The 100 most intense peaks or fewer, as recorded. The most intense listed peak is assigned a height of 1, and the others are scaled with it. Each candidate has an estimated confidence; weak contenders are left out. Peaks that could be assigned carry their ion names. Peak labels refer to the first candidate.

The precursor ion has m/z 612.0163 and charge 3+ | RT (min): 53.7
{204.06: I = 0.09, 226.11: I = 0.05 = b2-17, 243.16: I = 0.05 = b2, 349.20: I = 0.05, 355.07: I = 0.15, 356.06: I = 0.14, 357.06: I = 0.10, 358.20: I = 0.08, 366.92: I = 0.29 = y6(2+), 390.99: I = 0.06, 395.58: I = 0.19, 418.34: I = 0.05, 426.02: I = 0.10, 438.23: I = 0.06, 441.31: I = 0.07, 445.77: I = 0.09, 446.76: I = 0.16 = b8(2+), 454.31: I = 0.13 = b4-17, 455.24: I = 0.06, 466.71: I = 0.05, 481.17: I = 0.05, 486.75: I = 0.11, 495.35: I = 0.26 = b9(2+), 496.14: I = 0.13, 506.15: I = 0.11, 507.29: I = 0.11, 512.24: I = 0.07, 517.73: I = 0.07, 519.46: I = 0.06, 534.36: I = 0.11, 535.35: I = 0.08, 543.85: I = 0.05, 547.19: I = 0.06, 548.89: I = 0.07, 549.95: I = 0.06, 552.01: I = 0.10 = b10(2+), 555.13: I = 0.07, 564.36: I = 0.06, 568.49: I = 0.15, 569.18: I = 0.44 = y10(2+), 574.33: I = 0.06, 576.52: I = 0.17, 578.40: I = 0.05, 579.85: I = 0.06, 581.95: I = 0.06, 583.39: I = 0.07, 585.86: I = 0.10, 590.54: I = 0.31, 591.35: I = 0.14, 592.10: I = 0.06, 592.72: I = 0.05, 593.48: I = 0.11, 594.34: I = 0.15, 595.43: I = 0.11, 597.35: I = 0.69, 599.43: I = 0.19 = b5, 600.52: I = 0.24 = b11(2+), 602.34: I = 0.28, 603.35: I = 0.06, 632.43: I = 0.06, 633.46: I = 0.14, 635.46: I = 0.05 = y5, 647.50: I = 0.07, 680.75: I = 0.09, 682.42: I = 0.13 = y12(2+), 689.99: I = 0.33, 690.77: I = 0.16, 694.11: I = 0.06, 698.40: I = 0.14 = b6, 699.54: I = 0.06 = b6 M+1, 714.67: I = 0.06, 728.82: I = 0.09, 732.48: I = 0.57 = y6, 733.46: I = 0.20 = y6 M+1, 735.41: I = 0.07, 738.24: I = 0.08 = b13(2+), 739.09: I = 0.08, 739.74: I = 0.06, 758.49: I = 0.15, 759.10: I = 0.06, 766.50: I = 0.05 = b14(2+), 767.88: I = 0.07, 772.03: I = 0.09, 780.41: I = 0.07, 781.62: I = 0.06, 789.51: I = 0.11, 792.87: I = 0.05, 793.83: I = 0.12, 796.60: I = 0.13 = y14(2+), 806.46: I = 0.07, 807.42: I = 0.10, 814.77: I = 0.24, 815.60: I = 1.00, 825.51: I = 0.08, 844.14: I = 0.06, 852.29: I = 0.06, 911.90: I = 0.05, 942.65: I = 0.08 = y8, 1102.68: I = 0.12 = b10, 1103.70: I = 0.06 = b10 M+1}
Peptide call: (+57.02)-GQDIKVPPPLPQFGRK - more likely than not, 65% or other - less likely, 35%
Observed mass: 1833.027 Da

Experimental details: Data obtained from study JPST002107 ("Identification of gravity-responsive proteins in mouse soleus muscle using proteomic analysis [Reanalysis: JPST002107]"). Taxon: Mus musculus. Conditions of this sample: strain: C57BL/6J; material: soleus muscle; treatment: hypergravity. Proteolysis was carried out with trypsin. Acquisition instrument: LTQ Orbitrap Elite. The fragment scans are low resolution (about ±0.5 m/z).